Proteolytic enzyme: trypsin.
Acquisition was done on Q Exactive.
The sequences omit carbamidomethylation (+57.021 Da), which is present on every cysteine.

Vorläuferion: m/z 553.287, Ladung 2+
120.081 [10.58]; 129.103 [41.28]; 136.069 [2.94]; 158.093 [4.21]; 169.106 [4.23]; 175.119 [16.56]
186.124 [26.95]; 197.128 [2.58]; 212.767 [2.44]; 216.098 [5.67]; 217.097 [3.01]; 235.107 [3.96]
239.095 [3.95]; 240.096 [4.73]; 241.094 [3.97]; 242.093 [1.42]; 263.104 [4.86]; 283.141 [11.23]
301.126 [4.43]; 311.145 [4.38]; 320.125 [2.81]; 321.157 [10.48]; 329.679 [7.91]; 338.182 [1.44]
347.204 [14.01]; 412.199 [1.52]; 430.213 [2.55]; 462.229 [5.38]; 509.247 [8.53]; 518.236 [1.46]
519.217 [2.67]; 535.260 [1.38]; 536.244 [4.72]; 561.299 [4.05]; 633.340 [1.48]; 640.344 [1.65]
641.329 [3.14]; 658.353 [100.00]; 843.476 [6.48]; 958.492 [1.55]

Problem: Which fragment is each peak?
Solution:
ion	m/z
y1	175.119
y3	347.204
y4	462.229
y5	561.299
y6	658.353
y6^2	329.679
y8	843.476
y9	958.492
b2	263.104
b3	320.125
y1-NH3	158.093
y6-H2O	640.344
y6-NH3	641.329
b4-H2O	430.213
a2	235.107
internal GK	186.124
internal PV	197.128
immonium F	120.081

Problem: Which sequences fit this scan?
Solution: FDGKPVDTAR (confident)

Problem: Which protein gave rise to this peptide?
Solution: Probable periplasmic serine endoprotease DegP-like (BruAb1_1389, Q57CB4), residues 336 to 345.